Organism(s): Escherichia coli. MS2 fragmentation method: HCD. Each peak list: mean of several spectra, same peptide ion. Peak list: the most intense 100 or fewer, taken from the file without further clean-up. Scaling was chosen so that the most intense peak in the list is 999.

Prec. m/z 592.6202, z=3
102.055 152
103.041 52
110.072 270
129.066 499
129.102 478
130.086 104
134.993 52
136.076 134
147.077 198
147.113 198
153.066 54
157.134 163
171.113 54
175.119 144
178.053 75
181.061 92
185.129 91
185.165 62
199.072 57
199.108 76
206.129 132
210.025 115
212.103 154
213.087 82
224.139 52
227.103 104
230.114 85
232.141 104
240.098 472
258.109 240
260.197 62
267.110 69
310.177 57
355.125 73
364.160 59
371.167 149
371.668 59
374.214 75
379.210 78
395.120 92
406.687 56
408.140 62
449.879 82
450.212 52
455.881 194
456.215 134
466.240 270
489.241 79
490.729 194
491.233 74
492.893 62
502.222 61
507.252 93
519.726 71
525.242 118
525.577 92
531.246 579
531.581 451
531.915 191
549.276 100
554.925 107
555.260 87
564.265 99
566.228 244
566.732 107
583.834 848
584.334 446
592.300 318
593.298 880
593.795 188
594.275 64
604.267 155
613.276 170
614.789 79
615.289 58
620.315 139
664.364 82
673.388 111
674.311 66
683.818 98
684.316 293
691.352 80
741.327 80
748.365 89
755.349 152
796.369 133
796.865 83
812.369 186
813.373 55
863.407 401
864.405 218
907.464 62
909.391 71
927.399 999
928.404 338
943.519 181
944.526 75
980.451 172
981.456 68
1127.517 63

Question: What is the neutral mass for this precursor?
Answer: By the relation M = (m/z − 1.00728) × 3, M is 1774.839 Da.

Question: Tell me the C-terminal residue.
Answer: Arginine [R].

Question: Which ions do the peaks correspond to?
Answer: 175.119 y1+, 374.214 y3+, 489.241 y4+, 604.267 y5+, 741.327 y6+, 371.167 y6++, 812.369 y7+, 406.687 y7++, 980.451 y9+, 490.729 y9++, 1127.517 y10+, 564.265 y10++, 614.789 y11++, 531.246 y14+++, 554.925 y15+++, 185.129 b2+, 674.311 y12-H2O++, 157.134 a2+, 102.055 imm. E, 110.072 imm. H, 371.668 y6++ 13C, 491.233 y9++ 13C, 531.581 y14+++ 13C, 531.915 y14+++ 13C2, 555.260 y15+++ 13C, 615.289 y11++ 13C, 813.373 y7+ 13C, 981.456 y9+ 13C

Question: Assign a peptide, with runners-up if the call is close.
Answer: LAPEHTFPAAHDDAQR - confident, 99%